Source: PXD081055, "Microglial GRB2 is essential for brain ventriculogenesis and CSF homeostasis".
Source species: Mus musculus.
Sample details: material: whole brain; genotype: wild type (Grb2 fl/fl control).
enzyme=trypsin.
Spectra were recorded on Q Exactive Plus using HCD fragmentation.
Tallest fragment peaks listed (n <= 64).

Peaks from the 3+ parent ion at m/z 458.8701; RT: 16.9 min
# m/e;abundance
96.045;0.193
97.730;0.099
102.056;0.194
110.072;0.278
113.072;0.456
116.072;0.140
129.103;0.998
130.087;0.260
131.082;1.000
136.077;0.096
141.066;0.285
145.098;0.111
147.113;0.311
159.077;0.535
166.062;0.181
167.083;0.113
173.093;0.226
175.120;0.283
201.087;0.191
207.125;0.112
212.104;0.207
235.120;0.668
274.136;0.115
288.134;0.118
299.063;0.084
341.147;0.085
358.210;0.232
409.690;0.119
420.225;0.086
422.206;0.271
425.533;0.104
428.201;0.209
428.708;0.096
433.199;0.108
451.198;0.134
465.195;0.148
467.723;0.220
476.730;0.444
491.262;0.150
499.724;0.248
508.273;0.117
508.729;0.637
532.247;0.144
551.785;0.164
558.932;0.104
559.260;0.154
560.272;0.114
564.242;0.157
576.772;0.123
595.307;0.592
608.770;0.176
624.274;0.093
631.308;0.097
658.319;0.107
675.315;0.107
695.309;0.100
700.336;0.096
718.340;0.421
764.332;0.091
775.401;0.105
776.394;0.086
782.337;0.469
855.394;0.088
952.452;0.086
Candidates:
* GTAEPHSASDAGM[+15.9949]K - 0.99
Formula: C54H87N17O23S; Monoisotopic mass: 1373.5881 Da; Error: +0.2 ppm; Share of listed intensity explained: 58%; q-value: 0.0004; Protein: Lysophosphatidylserine lipase ABHD12 (Abhd12, Q99LR1); Species: Mus musculus; Observed mass: 1373.588 Da; Order taken from the database: G1-T2, A3-E4, P5-H6, S9-D10, A11-M13
Assigned peaks:
mz,ion
147.113,y1
422.206,y4
624.274,y6
695.309,y7
782.337,y8
508.729,y10++
608.770,y12++
159.077,b2
129.103,y1-H2O
130.087,y1-NH3
358.210,y4-CH4SO
560.272,y6-CH4SO
631.308,y7-CH4SO
718.340,y8-CH4SO
764.332,y8-H2O
855.394,y9-CH4SO
451.198,y9-H2O++
952.452,y10-CH4SO
476.730,y10-CH4SO++
499.724,y10-H2O++
564.242,y11-H2O++
576.772,y12-CH4SO++
141.066,b2-H2O
212.104,b3-H2O
341.147,b4-H2O
288.134,b6-H2O++
131.082,a2
102.056,imm E
110.072,imm H